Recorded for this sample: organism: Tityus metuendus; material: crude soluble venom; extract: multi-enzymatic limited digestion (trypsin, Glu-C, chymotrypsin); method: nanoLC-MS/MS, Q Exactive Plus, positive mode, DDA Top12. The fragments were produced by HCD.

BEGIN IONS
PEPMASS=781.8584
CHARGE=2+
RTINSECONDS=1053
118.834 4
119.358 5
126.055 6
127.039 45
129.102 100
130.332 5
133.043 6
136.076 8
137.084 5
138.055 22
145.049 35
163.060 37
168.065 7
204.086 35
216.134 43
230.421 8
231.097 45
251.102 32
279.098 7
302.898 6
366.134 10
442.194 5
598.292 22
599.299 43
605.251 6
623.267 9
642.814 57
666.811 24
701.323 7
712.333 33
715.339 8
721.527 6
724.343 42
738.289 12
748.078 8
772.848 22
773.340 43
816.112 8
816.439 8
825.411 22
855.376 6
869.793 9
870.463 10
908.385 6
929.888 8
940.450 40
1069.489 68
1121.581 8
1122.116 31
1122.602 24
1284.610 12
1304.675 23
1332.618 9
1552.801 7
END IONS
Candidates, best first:
1) DYSKEDINRPNPD | confident, 99%
Modified residues: none | Chemical formula: C65H99N19O26 | Matched intensity: 56% | Order taken from the database: P10-N11
Fragment annotation:
y9	1069.489
y11^2	642.814
y2	231.097
y10^2	599.299
int(SK)	216.134
precursor-NH3^2	773.340
y12^2	724.343
y8	940.450
y6	712.333
a2	251.102
b11^2	666.811
y7	825.411
precursor-H2O^2	772.848
y5	598.292
b6	738.289
y11	1284.610
b3	366.134
b11	1332.618
b5	623.267
b12^2	715.339
immonium Y	136.076
b2	279.098
b5-H2O	605.251
y4	442.194